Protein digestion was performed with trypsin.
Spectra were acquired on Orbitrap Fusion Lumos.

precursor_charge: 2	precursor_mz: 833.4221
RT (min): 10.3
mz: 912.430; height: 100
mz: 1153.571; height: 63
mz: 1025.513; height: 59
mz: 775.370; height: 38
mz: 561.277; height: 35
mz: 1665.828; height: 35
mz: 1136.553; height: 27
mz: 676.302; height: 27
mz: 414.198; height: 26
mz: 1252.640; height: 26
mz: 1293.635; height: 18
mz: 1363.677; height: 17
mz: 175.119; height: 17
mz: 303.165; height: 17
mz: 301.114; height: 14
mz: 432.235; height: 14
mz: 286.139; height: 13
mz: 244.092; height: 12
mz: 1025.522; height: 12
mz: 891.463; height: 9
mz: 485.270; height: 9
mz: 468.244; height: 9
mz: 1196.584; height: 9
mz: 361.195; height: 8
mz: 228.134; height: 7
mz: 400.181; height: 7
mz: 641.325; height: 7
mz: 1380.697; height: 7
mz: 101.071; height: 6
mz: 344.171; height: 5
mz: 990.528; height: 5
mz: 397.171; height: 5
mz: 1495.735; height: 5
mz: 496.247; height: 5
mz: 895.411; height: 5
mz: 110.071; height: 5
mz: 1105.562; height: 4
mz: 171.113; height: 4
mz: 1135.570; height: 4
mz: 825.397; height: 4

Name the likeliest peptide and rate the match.
LGDQVQLHVDEAWR
Confidence in the match: 0.99

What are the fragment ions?
* 175.12 = y1
* 361.20 = y2
* 432.24 = y3
* 561.28 = y4
* 676.30 = y5
* 775.37 = y6
* 912.43 = y7
* 1025.51 = y8
* 1153.57 = y9
* 1252.64 = y10
* 1380.70 = y11
* 1495.74 = y12
* 171.11 = b2
* 286.14 = b3
* 414.20 = b4
* 641.33 = b6
* 891.46 = b8
* 990.53 = b9
* 1105.56 = b10
* 344.17 = y2-NH3
* 895.41 = y7-NH3
* 1135.57 = y9-H2O
* 1136.55 = y9-NH3
* 1363.68 = y11-NH3
* 397.17 = b4-NH3
* 1665.83 = precursor
* 228.13 = int(QV)
* 244.09 = int(DQ)
* 301.11 = int(GDQ)
* 400.18 = int(GDQV)
* 101.07 = Imm-Q
* 110.07 = Imm-H

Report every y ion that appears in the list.
y1, y2, y3, y4, y5, y6, y7, y8, y9, y10, y11 and y12.

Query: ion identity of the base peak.
m/z 912.430 is labelled y7, which refers to the last 7 residues (HVDEAWR), charge 1+.

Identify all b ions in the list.
b2, b3, b4, b6, b8, b9 and b10.

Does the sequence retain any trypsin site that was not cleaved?
Missed cleavages: none.